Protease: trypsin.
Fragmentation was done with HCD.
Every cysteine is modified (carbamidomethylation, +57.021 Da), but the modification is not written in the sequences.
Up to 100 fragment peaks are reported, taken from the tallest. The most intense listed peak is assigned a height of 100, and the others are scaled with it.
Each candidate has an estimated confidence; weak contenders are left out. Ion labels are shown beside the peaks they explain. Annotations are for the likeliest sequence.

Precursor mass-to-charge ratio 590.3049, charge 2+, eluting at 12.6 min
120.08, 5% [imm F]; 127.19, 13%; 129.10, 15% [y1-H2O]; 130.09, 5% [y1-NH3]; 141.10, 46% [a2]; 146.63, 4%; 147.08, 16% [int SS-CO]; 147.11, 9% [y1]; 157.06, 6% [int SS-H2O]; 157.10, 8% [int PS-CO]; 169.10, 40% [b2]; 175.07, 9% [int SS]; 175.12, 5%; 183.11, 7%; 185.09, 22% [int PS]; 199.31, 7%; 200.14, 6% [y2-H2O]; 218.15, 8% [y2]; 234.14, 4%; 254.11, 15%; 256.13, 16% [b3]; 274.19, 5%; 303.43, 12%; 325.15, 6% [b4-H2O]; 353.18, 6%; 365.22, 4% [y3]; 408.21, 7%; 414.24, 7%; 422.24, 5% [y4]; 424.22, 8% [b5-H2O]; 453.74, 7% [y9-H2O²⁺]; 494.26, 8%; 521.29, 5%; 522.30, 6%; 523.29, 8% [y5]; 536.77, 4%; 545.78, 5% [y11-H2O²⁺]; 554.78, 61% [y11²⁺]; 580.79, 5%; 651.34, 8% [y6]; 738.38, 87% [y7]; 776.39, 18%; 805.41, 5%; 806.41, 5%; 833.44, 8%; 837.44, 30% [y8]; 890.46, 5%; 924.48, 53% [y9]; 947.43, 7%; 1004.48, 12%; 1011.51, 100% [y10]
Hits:
#1 APSSVSQTGFAK (confidence 99%)
Modifications: none; Monoisotopic mass: 1178.5932 Da; Matched intensity: 76%; Bond coverage: 11 of 11; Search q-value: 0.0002; Observed mass: 1178.595 Da; Stretches of unproven order: none